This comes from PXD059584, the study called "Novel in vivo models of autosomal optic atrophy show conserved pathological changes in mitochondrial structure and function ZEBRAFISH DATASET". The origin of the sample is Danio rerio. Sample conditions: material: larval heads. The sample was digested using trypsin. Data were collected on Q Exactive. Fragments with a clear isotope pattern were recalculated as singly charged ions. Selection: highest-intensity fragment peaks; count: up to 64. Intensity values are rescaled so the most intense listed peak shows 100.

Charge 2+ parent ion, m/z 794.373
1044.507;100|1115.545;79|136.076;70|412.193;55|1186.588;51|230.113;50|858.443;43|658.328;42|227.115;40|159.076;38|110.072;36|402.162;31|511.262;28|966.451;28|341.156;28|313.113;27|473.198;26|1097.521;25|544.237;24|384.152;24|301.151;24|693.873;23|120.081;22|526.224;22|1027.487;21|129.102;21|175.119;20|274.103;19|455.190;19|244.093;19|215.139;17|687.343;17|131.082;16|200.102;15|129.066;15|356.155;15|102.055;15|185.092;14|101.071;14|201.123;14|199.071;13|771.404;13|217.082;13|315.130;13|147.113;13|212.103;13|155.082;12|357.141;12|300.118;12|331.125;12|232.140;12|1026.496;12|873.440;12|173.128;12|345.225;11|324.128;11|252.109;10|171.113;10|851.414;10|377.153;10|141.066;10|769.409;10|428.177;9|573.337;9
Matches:
#1 GDTGAAAGESLFVANHA, almost certain, 99%
Mods: none | Calculated mass: 1586.7325 Da | Matched intensity: 74% | Cleavages seen: 12 of 16 | Observed mass: 1586.731 Da | Termini: one end was not made by the enzyme | Order not fixed by the main ion series: G1-T3, G8-E9, H16-A17
Peaks accounted for: y10 = 1044.507; y11 = 1115.545; y4 = 412.193; y12 = 1186.588; internal TGA = 230.113; y8 = 858.443; y6 = 658.328; y2 = 227.115; internal TG = 159.076; imm. H = 110.072; b5 = 402.162; y5 = 511.262; y3 = 341.156; b4-18 = 313.113; b6 = 473.198; y11-18 = 1097.521; b7 = 544.237; b5-18 = 384.152; internal TGAA = 301.151; imm. F = 120.081; b7-18 = 526.224; y10-17 = 1027.487; b3 = 274.103; b6-18 = 455.190; internal TG-28 = 131.082; internal GAA = 200.102; internal GA = 129.066; imm. E = 102.055; internal GA-28 = 101.071; internal SL = 201.123; internal DT-18 = 199.071; y7 = 771.404; internal DT = 217.082; internal TGA-18 = 212.103; b4 = 331.125; y10-18 = 1026.496; internal SL-28 = 173.128; y3-17 = 324.128; internal NH = 252.109; internal VA = 171.113; internal TG-18 = 141.066